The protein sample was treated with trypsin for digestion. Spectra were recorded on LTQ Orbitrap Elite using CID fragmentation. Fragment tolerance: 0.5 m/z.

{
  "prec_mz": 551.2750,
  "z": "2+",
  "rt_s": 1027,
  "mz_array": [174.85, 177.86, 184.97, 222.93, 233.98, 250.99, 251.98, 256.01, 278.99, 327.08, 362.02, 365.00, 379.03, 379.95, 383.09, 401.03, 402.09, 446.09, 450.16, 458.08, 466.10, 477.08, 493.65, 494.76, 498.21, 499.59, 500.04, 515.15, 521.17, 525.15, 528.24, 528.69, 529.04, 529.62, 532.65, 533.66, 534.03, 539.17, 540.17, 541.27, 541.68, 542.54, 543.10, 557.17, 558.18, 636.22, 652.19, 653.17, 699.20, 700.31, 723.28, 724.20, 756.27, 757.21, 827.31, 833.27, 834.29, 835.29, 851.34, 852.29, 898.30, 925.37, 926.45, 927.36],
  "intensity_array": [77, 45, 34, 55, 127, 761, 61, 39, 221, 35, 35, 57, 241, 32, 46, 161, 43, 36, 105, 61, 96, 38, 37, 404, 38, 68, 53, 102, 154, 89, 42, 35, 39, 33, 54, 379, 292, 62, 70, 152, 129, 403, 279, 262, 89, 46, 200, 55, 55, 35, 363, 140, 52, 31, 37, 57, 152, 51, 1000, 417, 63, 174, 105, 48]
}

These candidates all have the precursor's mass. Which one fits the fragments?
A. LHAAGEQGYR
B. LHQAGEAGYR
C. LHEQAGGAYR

Option: B; peptide: LHQAGEAGYR. b and y ions matched to peaks: 9 for A, 14 for B and 10 for C.

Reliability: 99%
Peak assignments: y4 466.10; y6 652.19; y7 723.28; y8 851.34; y9^2 494.76; b2 250.99; b3 379.03; b4 450.16; b6 636.22; b9 927.36; y8-H2O 833.27; y8-NH3 834.29; b2-NH3 233.98; parent-H2O^2 542.54; b3 iso1 379.95; y6 iso1 653.17; y7 iso1 724.20; y8-NH3 iso1 835.29; y8 iso1 852.29